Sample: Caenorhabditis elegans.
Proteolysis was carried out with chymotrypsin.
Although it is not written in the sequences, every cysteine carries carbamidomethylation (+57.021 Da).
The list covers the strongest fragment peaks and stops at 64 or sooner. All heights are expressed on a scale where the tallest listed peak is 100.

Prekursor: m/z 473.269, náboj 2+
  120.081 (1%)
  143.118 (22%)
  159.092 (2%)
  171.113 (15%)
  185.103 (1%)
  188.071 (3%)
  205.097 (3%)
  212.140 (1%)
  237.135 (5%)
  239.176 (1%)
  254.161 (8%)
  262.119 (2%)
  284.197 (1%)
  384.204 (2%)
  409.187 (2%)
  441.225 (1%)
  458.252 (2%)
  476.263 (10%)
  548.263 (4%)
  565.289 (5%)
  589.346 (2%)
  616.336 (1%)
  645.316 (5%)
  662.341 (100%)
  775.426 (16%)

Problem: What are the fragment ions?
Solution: 662.341: y(5); 143.118: a(2); 775.426: y(6); 171.113: b(2); 254.161: PR internal; 565.289: y(4); 645.316: y(5)-17; 548.263: y(4)-17; 205.097: y(1); 458.252: PRFG internal; 262.119: y(2); 159.092: W immonium; 409.187: y(3); 284.197: b(3); 120.081: F immonium

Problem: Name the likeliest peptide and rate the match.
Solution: GLLPRFGW
Confidence: confident

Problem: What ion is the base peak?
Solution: The ion y(5) gives the peak at m/z 662.341; it corresponds to the last 5 residues (PRFGW), charge 1+.

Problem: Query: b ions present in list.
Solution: b2 and b3.

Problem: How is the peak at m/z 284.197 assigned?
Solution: At m/z 284.197: b(3), corresponding to the first 3 residues (GLL), charge 1+.

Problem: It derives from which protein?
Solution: Dihydroorotate dehydrogenase (quinone), mitochondrial (dhod-1, O01815), residues 75 to 82.